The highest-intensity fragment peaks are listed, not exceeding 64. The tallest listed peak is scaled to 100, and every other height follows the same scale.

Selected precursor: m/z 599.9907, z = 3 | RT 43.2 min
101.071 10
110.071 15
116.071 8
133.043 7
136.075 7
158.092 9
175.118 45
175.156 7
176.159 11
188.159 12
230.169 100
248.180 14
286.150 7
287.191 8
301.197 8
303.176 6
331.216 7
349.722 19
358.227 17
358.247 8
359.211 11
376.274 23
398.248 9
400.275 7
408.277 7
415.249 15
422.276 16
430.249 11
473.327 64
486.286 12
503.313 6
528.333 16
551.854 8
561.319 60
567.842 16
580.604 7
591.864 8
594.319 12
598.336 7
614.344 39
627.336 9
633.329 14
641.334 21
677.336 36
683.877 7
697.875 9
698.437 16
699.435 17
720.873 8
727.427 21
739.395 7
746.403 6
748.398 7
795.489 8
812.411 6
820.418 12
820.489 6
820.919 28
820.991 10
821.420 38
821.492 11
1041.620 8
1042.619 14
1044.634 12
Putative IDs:
#1 [TMT6plex]-QK[TMT6plex]QYDC[Carbamidomethyl]LTQR (prob. 99%)
Chemical formula: C71[13C]8H130N20[15N]2O23S; Monoisotopic mass: 1796.9609 Da; Backbone bonds with an ion: 8 of 9; Protein's organism: Mus musculus; Measured neutral mass: 1796.950 Da; Order not shown by the fragments: Y4-D5
Annotated peaks:
ion	m/z
imm(Q)	101.071
imm(C(cam))	133.043
imm(Y)	136.075
y1-NH3	158.092
y1	175.118
whole tag	230.169
y2-NH3	286.150
y2	303.176
b1	358.227
b2++	358.247
b3++	422.276
b5++	561.319
p-NH3+++	594.319
b6++	641.334
y5	677.336
b7++	697.875
y9++	720.873
b8-H2O++	739.395
b8++	748.398

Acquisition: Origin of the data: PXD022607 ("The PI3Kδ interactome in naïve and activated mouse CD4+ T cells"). In terms of species, the sample is from Mus musculus. Experimental condition: material: CD4+ T cell blasts; extract: streptavidin affinity purification; mixed: p110δ-AviTag vs control pull-down, unstimulated vs TCR-stimulated. The digesting enzyme was trypsin. Spectra from Q Exactive Plus, fragmentation method HCD.